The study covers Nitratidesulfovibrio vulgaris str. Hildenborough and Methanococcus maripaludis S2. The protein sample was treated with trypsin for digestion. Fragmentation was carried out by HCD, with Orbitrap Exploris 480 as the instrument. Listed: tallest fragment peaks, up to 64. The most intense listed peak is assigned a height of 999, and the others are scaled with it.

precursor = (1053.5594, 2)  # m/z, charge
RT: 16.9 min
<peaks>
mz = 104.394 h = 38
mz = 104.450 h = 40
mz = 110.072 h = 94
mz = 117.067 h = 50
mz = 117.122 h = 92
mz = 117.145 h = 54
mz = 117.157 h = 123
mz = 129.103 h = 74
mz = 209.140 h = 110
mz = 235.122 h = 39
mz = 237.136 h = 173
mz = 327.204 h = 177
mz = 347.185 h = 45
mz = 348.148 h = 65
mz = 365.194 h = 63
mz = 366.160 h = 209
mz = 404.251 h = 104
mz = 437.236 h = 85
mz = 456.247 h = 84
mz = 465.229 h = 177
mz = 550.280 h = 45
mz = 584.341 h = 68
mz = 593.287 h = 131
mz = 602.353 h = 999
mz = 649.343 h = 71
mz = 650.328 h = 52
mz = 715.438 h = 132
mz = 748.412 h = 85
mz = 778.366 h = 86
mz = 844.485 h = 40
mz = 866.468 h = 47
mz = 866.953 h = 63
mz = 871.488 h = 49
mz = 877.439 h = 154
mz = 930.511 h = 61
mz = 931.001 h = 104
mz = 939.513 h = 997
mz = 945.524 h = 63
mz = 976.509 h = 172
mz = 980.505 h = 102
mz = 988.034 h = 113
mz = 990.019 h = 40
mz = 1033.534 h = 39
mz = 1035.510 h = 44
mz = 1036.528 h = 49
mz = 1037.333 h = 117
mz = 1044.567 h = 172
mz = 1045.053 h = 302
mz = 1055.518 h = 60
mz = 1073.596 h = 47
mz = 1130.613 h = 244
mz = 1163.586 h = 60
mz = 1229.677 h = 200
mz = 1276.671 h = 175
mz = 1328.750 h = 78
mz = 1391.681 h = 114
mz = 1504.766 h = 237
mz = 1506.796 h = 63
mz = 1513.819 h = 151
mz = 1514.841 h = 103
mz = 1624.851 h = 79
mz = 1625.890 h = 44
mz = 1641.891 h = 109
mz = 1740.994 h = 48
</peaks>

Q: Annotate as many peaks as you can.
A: 602.353 [y5]; 939.513 [y18^2+]; 1045.053 [prec-NH3^2+]; 1130.613 [y11]; 1504.766 [b15]; 366.160 [b3]; 1229.677 [y12]; 465.229 [b4]; 327.204 [internal QVV]; 237.136 [internal HV]; 976.509 [b9]; 1044.567 [prec-H2O^2+]; 877.439 [b8]; 1513.819 [y15]; 715.438 [y6]; 593.287 [b5]; 1391.681 [b14]; 988.034 [y19^2+]; 209.140 [internal HV-CO]; 1641.891 [y16]; 404.251 [y3]; 931.001 [y18-NH3^2+]; 980.505 [b19^2+]; 110.072 [imm(H)]; 778.366 [b7]; 437.236 [a4]; 748.412 [y15-H2O^2+]; 456.247 [internal PTKE]; 1624.851 [y16-NH3]; 1328.750 [y13]; 129.103 [y1-H2O]; 584.341 [y5-H2O]; 348.148 [b3-H2O]; 365.194 [internal HVQ]; 945.524 [y8]; 930.511 [y18-H2O^2+]; 1073.596 [y10]; 844.485 [y7]; 235.122 [internal PH]; 1033.534 [b10]

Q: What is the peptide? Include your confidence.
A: MPHVQGQVVGGATEIPTKEK (firm)

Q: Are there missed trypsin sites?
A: No cut occurred after K18, so the count is 1.